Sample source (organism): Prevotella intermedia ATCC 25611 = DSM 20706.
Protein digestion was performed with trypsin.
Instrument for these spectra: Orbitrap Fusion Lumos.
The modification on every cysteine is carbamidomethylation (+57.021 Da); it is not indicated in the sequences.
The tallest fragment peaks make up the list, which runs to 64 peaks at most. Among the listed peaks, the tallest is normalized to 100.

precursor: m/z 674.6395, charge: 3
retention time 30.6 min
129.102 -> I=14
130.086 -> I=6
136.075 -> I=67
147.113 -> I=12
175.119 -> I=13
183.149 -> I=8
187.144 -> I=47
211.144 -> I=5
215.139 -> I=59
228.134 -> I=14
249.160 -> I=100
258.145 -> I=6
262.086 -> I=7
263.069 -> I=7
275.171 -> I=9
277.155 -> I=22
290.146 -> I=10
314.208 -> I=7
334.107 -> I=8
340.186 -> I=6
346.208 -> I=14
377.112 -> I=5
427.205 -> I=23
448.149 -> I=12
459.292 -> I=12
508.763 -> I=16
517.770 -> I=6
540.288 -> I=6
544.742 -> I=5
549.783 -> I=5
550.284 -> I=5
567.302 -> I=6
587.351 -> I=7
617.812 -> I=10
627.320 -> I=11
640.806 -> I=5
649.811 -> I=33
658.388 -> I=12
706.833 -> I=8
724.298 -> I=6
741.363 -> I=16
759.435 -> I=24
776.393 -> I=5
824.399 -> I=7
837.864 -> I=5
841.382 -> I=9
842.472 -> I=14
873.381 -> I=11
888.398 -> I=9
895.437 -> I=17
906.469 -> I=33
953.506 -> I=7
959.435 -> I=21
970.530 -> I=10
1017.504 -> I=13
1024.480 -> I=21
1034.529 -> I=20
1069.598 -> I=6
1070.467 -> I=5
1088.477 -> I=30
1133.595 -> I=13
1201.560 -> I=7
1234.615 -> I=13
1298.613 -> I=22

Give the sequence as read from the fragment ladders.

A neutral mass of 2020.897 Da follows from the precursor at m/z 674.6395 with charge 3+.

y series, reading in from the C-terminus, initial value water plus a proton (19.018):
y1 175.119: +156.101 = R
y2 290.146: +115.027 = D
y3 427.205: +137.059 = H
y4 540.288: +113.083 = L/I
y5 627.320: +87.032 = S
y6 741.363: +114.043 = N
y7 888.398: +147.035 = M(+15.99)
y8 959.435: +71.037 = A
y9 1088.477: +129.042 = E
y10 1201.560: +113.083 = L/I
y11 1298.613: +97.053 = P
Gap from the last y ion to MH+: 723.29 = a gap (residues unknown)

b series, N-terminal end first, starting from the mass of a proton (1.007):
b2 277.155: +276.148 = a gap that could be L/I + Y
b? 724.298: +447.143 = a gap (residues unknown)

These steps get as far as [276.148 Da][447.143 Da]PLEAM(+15.99)NSLHDR, leaving the gaps open. Each L may be isoleucine.

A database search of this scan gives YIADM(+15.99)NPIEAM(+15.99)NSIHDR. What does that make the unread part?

276.148 = YI (calculated 276.147)
447.143 = ADM(+15.99)N (calculated 447.142)
Whole peptide: calculated 2020.898 Da, measured 2020.897.

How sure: 99%
Ion assignments: 175.119 [y1], 290.146 [y2], 427.205 [y3], 540.288 [y4], 627.320 [y5], 741.363 [y6], 888.398 [y7], 959.435 [y8], 1088.477 [y9], 544.742 [y9 2+], 1201.560 [y10], 1298.613 [y11], 649.811 [y11 2+], 706.833 [y12 2+], 837.864 [y14 2+], 873.381 [y15 2+], 277.155 [b2], 724.298 [b6], 824.399 [y7-CH4SO], 895.437 [y8-CH4SO], 1024.480 [y9-CH4SO], 1070.467 [y9-H2O], 1234.615 [y11-CH4SO], 617.812 [y11-CH4SO 2+], 640.806 [y11-H2O 2+], 841.382 [y15-CH4SO 2+], 249.160 [a2], 183.149 [internal PI-CO], 211.144 [internal PI], 262.086 [internal M(+15.99)N], 263.069 [internal DM(+15.99)], 334.107 [internal ADM(+15.99)], 340.186 [internal PIE], 377.112 [internal DM(+15.99)N], 448.149 [internal ADM(+15.99)N], 136.075 [immonium Y]
Likely interfering peptide: TLVQM(+15.99)TAQLAQK (2+, m/z 674.37): 147.113 [y1], 215.139 [b2], 275.171 [y2], 314.208 [b3], 346.208 [y3], 459.292 [y4], 587.351 [y5], 658.388 [y6], 759.435 [y7], 906.469 [y8], 1034.529 [y9], 1133.595 [y10]